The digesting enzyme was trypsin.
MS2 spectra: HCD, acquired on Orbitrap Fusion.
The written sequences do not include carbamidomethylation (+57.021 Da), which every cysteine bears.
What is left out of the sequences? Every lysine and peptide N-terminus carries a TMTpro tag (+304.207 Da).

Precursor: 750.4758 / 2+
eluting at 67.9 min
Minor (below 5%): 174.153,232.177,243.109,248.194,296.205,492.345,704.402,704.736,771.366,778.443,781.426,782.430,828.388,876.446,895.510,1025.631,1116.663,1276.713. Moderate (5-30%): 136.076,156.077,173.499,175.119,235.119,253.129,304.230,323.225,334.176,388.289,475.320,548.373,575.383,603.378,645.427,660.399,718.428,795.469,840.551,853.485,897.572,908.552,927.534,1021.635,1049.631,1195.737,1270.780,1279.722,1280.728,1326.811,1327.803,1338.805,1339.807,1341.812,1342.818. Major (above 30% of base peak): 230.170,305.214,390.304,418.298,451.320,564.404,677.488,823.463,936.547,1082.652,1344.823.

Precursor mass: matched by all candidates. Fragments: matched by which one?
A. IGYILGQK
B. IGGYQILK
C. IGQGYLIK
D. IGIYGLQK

Answer: C
A count of matched b and y ions gives 6 for A, 10 for B, 14 for C and 6 for D.

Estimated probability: 0.99
Annotated peaks: imm. Y at 136.08 | GQG internal at 243.11 | tag ion at 305.21 | GYL internal at 334.18 | a1 at 390.30 | b1 at 418.30 | y1 at 451.32 | b2 at 475.32 | y2 at 564.40 | a3 at 575.38 | b3 at 603.38 | b4 at 660.40 | y3 at 677.49 | a5 at 795.47 | b5 at 823.46 | y4 at 840.55 | y5 at 897.57 | a6 at 908.55 | b6 at 936.55 | a7 at 1021.64 | y6 at 1025.63 | b7 at 1049.63 | y7 at 1082.65